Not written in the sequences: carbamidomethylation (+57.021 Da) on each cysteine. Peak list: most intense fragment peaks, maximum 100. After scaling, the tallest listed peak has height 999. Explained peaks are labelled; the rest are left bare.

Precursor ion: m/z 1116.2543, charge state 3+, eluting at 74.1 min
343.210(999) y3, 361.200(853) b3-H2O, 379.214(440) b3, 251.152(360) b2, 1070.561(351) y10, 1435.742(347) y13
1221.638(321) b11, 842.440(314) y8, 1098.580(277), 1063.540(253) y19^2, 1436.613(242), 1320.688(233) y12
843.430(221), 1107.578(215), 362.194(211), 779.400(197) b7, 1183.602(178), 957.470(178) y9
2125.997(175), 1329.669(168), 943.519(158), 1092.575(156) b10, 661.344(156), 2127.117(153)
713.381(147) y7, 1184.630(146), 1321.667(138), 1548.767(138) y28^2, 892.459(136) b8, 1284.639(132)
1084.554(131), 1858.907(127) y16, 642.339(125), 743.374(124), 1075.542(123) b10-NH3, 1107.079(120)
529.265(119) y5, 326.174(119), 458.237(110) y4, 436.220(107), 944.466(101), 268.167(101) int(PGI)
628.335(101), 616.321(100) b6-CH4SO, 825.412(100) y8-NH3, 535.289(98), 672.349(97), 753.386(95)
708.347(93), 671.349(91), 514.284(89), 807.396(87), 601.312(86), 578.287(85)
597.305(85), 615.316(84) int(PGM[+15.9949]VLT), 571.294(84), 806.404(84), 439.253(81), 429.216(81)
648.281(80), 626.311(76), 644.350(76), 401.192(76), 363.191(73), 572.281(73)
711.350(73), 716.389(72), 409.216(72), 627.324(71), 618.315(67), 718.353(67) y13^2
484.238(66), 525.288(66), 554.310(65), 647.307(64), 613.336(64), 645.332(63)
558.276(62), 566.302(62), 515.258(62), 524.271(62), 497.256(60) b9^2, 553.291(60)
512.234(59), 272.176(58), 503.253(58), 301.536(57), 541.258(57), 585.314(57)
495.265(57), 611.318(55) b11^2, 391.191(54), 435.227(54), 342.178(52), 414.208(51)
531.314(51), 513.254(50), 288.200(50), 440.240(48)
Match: HLQPGM[+15.9949]VLTVEPGIYFIDHLLDEALADPAR
Confidence: near certain, 99%
Competing matches: none found
Modified residues: oxidation on M6 | Precursor error: +10.2 ppm | Matched intensity: 48% | From protein: Xaa-Pro dipeptidase (PEPD, P12955) | Protein positions: 402-431 | Observed mass: 3345.741 Da | Order taken from the database: H1-L2, P4-V7, P12-I14, Y15-I17, H19-L20, A24-L25, P28-R30

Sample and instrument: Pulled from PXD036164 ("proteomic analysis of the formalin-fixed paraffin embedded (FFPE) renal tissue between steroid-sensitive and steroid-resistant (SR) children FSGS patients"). organism=Homo sapiens. The sample: material: kidney biopsy, formalin-fixed paraffin-embedded; clinical group: focal segmental glomerulosclerosis (children). Proteins were cut into peptides with trypsin. Instrument: Q Exactive HF, HCD.